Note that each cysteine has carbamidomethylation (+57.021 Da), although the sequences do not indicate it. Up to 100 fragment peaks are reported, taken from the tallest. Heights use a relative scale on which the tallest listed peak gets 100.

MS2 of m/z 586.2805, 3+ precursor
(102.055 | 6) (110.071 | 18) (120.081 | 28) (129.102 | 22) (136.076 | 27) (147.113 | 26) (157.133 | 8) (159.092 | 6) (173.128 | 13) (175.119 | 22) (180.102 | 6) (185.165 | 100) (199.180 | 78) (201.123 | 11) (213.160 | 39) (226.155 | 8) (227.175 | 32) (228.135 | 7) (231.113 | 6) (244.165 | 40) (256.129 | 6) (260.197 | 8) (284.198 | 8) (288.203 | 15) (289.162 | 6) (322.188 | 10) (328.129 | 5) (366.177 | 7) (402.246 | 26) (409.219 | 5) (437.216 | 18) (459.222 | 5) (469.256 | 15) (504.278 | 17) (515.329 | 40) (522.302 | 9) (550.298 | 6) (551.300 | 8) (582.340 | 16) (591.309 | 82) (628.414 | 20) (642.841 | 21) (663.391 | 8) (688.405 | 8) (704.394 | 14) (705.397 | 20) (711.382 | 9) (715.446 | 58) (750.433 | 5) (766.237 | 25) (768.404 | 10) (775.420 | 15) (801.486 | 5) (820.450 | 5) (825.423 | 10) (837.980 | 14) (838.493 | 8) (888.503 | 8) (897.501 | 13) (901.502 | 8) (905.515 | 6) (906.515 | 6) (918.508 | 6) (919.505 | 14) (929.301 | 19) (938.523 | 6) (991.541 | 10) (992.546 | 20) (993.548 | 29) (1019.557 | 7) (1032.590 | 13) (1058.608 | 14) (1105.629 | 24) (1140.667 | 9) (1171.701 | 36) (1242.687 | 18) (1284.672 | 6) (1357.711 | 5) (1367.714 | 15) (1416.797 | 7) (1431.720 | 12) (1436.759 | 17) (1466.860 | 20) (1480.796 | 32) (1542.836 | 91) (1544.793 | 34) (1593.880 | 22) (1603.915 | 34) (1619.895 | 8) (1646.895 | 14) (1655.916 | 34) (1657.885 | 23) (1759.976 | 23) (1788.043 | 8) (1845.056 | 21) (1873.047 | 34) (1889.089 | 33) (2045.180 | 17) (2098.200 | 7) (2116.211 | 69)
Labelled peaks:
102.055,immonium E
136.076,immonium Y
175.119,y1
289.162,y2
402.246,y3
515.329,y4
628.414,y5
715.446,y6
766.237,b6
929.301,b7
Proposed peptide: M[Oxidation]P[Oxidation]CTEDYLSLILNR
Match probability: 0.35
Precursor neutral mass: 1755.820 Da

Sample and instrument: Sample source (organism): Nicotiana benthamiana. Experimental condition: material: leaf nuclear fractions and isolated Cajal bodies; extract: fluorescence-activated sorted nuclei and particles, crosslink reversed; method: label-free, Orbitrap Exploris 480, top20 HCD; pooled peak list. Digest: trypsin. Fragment peaks have been charge-reduced to 1+ wherever their charge could be determined.